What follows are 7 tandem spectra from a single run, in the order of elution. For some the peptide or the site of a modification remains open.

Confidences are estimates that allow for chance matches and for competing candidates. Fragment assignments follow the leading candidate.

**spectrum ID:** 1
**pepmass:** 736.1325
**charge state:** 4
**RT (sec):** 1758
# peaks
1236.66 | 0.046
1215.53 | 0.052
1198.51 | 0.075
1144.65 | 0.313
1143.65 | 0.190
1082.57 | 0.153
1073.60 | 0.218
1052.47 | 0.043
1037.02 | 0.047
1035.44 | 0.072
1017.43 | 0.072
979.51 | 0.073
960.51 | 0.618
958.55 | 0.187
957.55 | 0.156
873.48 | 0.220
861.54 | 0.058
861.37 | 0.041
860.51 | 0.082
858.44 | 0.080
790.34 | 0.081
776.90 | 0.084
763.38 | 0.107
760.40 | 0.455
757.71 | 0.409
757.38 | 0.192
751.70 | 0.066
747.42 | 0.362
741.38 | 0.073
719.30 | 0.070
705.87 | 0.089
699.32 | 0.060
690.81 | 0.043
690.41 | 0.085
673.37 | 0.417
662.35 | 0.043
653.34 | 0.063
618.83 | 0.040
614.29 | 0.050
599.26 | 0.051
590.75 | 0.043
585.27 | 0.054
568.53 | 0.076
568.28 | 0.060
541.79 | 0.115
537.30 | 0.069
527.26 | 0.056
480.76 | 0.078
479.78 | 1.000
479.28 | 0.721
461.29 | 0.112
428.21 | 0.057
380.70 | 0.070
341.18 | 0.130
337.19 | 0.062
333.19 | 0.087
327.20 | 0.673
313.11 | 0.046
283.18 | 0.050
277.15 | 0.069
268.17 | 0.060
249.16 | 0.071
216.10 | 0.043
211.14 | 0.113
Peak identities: b(9) = 960.51 | b(7) = 760.40 | b(6) = 673.37 | b(10) = 1073.60 | y(20)-H2O²⁺ = 1082.57 | b(9)²⁺ = 480.76 | b(7)²⁺ = 380.70 | b(10)²⁺ = 537.30 | b(6)²⁺ = 337.19 | b(11) = 1236.66 | int GAS = 216.10 | b(11)²⁺ = 618.83
Putative peptide: TRLQSSSVTLYISEVQLNTM[Oxidation]AGASVNR, low

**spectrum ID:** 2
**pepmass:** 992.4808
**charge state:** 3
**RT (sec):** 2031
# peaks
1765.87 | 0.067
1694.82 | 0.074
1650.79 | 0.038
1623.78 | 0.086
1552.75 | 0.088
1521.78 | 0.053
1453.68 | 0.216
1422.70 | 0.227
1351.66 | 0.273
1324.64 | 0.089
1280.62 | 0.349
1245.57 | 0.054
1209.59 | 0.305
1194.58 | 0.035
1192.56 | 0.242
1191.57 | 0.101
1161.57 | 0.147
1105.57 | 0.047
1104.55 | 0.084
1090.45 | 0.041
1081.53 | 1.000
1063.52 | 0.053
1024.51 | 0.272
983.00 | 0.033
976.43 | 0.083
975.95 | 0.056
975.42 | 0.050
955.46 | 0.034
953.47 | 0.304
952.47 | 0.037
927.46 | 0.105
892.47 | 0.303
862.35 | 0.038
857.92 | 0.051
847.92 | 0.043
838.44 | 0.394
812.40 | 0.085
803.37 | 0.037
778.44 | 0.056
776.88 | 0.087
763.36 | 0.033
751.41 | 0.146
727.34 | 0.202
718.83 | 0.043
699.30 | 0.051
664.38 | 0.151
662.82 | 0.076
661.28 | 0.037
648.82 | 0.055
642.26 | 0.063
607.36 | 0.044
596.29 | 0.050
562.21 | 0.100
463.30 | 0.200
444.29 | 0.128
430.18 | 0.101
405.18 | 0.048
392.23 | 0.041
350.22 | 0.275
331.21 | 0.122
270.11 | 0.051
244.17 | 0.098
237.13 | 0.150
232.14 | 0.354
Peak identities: nothing assigned
Putative peptide: no reliable match

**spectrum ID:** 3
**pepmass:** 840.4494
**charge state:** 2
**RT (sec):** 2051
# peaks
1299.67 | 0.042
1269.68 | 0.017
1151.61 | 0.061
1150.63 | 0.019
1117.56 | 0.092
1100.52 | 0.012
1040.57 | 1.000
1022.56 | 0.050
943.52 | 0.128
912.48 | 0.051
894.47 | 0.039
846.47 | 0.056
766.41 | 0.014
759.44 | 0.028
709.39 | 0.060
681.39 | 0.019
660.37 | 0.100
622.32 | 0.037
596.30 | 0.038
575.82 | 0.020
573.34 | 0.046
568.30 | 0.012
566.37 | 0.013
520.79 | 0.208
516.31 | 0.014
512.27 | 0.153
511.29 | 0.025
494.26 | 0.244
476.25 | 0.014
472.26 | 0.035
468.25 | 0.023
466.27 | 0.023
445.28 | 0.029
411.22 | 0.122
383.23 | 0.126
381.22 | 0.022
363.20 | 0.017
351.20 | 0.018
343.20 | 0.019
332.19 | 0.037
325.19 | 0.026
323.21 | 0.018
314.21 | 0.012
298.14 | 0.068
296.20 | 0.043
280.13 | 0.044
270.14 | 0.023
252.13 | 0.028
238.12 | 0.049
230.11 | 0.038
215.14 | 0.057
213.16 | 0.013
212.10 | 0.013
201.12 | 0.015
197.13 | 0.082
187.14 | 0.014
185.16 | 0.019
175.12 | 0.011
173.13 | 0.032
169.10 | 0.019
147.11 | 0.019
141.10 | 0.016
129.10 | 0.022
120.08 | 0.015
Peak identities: nothing assigned
Putative peptide: unknown

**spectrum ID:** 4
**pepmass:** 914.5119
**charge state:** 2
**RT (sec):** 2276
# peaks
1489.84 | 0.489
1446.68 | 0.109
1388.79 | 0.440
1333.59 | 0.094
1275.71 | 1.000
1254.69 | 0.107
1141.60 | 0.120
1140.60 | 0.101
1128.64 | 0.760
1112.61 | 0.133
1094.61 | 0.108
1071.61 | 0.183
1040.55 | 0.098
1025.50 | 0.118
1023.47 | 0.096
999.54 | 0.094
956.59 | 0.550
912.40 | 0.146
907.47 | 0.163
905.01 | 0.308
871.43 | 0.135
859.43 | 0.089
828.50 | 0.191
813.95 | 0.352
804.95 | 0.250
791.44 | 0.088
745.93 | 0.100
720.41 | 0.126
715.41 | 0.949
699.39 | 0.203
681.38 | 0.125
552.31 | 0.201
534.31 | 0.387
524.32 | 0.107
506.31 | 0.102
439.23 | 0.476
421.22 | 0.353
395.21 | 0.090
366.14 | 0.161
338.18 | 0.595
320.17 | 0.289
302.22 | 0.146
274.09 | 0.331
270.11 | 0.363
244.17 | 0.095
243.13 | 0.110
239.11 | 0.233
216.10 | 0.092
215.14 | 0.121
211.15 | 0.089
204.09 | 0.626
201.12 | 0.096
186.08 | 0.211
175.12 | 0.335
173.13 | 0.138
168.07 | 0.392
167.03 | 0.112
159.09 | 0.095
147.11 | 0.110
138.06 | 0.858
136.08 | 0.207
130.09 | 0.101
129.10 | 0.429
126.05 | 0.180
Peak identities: nothing assigned
Putative peptide: none found

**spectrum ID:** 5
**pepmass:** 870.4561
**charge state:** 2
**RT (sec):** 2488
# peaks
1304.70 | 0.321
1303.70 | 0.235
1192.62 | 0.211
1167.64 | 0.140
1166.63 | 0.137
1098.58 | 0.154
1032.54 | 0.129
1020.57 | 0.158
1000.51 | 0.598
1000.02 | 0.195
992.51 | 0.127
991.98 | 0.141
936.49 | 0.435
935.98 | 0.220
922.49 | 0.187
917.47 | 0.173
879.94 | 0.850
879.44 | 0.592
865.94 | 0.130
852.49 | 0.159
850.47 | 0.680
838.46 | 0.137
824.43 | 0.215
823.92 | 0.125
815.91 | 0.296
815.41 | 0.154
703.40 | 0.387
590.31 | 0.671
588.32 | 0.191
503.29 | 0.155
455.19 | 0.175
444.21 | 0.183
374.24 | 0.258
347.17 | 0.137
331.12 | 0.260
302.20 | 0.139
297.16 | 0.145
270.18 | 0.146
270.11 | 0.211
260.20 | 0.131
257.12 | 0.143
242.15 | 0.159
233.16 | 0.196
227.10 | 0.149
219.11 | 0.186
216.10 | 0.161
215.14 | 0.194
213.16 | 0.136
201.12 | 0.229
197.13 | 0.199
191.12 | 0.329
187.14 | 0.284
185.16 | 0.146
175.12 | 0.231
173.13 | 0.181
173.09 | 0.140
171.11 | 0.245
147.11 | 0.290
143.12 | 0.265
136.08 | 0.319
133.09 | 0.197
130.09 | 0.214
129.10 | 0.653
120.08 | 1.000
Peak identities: nothing assigned
Putative peptide: no peptide assigned

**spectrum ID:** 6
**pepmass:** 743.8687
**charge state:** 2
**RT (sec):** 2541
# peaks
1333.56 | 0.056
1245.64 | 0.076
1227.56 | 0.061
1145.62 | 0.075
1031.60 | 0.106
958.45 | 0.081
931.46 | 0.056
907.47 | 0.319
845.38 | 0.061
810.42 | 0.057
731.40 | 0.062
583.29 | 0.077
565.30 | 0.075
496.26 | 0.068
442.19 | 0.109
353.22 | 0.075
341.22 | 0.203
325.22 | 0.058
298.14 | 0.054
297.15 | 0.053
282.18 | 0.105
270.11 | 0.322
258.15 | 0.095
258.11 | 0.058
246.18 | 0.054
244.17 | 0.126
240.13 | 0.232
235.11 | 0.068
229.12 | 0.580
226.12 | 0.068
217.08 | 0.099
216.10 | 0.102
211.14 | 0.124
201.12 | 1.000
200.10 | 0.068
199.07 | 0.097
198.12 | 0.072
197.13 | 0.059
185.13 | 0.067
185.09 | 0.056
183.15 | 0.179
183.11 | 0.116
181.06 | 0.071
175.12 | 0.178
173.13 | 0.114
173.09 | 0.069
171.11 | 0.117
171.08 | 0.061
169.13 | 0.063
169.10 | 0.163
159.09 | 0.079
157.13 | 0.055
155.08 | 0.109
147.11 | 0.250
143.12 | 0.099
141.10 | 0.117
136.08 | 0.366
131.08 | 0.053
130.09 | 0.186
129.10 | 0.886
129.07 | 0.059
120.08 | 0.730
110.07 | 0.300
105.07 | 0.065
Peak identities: nothing assigned
Putative peptide: no reliable match

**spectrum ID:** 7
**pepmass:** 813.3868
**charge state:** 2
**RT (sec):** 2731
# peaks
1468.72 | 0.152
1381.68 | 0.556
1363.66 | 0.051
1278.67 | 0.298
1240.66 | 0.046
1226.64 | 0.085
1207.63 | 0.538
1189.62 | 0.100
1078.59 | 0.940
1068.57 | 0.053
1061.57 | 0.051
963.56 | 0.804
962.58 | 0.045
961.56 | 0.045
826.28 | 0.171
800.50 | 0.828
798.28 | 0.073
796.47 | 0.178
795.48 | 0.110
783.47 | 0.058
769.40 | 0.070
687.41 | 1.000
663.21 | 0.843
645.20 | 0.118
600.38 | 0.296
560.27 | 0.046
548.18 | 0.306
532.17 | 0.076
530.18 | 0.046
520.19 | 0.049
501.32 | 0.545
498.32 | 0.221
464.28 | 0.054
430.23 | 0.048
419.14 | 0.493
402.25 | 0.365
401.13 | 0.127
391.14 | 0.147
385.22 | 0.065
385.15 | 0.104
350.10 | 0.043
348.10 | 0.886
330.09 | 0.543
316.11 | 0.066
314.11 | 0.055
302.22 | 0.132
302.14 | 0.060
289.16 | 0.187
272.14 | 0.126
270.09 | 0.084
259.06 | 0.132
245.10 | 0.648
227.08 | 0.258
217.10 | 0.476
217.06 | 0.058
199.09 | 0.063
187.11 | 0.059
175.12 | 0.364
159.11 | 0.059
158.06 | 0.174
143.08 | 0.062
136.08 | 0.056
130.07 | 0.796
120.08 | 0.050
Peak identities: nothing assigned
Putative peptide: no reliable match

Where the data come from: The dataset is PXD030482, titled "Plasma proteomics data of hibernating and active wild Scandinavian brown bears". Organism: Ursus arctos arctos. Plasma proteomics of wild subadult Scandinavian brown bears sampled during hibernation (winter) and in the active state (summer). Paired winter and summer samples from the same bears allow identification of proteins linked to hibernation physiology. Recorded for this sample: material: blood plasma (EDTA); extract: 50K MWCO filter permeate. The sample was digested using trypsin. Setup: Q Exactive HF, HCD.